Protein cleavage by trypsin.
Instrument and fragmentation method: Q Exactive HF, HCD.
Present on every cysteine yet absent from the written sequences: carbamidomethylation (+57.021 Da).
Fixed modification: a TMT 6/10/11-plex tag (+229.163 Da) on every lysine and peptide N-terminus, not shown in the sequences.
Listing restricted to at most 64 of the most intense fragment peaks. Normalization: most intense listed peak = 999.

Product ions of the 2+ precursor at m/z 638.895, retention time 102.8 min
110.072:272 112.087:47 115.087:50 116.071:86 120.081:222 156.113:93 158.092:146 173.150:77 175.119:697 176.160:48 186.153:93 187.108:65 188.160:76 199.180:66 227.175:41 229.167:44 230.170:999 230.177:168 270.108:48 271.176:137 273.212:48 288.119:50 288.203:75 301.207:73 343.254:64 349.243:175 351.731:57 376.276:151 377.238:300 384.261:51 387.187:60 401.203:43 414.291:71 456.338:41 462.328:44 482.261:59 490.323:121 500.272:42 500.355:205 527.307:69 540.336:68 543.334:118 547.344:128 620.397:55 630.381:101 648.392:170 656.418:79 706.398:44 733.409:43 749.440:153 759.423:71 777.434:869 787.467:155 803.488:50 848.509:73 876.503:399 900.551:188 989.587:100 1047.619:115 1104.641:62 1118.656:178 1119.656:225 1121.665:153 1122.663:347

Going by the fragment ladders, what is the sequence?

The precursor appears at m/z 638.895 with charge 2+; its neutral mass is 1275.775 Da.

y ladder (C-terminus first), start = water + proton (19.018):
y1 175.119: +156.101 = R
y2 288.203: +113.084 = L/I
y4 500.355: +212.152 = possibly L/I + V (order not shown)
y? 787.467: +287.112 = possibly T + W (order not shown)
y? 900.551: +113.084 = L/I
Mass difference, last y ion to MH+: 376.23 = F with the terminal +229.16

b series | from N-terminus | start H+ (1.007):
b1 377.238: +376.231 = F with the terminal +229.16
b2 490.323: +113.085 = L/I
b3 547.344: +57.021 = G
b4 648.392: +101.048 = T
b5 777.434: +129.042 = E
b6 876.503: +99.069 = V
b7 989.587: +113.084 = L/I
End of the b ladder to MH+ - H2O: 269.19 = possibly L/I + R (order not shown)

Answer: the peptide is FLGTEVLLR, with calculated mass 1275.775 Da. Telling L from I takes more than these masses.

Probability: 0.99
Assignments:
m/z 175.119: y1
m/z 288.203: y2
m/z 500.355: y4
m/z 787.467: y7
m/z 900.551: y8
m/z 377.238: b1
m/z 490.323: b2
m/z 547.344: b3
m/z 648.392: b4
m/z 777.434: b5
m/z 876.503: b6
m/z 989.587: b7
m/z 158.092: y1-NH3
m/z 271.176: y2-NH3
m/z 384.261: y3-NH3
m/z 759.423: b5-H2O
m/z 349.243: a1
m/z 462.328: a2
m/z 620.397: a4
m/z 749.440: a5
m/z 848.509: a6
m/z 630.381: parent-NH3++
m/z 199.180: int LL-CO
m/z 227.175: int LL
m/z 270.108: int GTE-H2O
m/z 288.119: int GTE
m/z 387.187: int GTEV
m/z 401.203: int LGTE
m/z 112.087: imm R-NH3
m/z 120.081: imm F
m/z 230.170: cleaved tag